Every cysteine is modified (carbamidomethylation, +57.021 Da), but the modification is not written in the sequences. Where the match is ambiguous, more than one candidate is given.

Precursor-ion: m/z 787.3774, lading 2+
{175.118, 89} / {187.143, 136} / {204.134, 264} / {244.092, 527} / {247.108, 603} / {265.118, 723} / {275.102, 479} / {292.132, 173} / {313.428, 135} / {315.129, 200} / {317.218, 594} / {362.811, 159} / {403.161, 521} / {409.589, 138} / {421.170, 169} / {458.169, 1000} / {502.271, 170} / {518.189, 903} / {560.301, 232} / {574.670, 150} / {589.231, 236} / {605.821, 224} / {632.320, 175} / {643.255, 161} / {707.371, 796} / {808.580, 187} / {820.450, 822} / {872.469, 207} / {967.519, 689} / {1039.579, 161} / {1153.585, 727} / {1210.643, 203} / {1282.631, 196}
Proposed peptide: EYQDAFLFNELKG (very high, 99%)
Monoisotopic mass: 1572.7460 Da
Precursor error: -3.7 ppm
Share of listed intensity explained: 64%
Bonds covered: 7 of 12
From protein: RuvB-like 2 (RUVBL2, Q9Y230)
Location: 445-457
Precursor neutral mass: 1572.740 Da
Order not fixed by the main ion series: E1-Q3, D4-A5, N9-E10, K12-G13
Annotated peaks: y2 = 204.13, internal-QD = 244.09, a2 = 265.12, b2-H2O = 275.10, internal-QDA = 315.13, y3 = 317.22, b3-H2O = 403.16, b3 = 421.17, b4-H2O = 518.19, y5 = 560.30, y11-H2O++ = 632.32, y6 = 707.37, y7 = 820.45, y8 = 967.52, y10 = 1153.59

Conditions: Sampled organism(s): Homo sapiens. Conditions of this sample: strain: U2OS; material: whole cell lysate; method: SILAC (light vs heavy arginine), Q Exactive Top10 DDA. The fragmentation method was HCD.